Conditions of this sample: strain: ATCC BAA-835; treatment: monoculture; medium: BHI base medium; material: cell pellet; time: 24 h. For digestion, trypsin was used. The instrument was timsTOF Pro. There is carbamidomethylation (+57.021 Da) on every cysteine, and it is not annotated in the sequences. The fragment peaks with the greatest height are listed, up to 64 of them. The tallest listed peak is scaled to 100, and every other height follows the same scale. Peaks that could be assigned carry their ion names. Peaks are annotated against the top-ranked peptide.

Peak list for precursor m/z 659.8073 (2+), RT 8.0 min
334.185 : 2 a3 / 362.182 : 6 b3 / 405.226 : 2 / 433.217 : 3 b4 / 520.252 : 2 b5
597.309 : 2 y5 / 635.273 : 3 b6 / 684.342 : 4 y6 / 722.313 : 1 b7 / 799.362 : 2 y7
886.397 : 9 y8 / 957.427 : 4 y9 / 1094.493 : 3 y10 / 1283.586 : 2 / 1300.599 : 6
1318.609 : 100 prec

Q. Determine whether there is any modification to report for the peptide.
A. Yes. Present: cyclisation to pyroglutamate on the N-terminus.

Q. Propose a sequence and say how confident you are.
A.
1) [Gln->pyro-Glu]-QLHASDSHGVER (confident)

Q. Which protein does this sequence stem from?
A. AsmA-like C-terminal domain-containing protein (Amuc_1639, B2UM15), residues 3 to 14.

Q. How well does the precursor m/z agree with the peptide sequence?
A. The calculated m/z comes out at 659.8104, for an error of -4.6 ppm.

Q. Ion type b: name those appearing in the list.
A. b3, b4, b5, b6 and b7.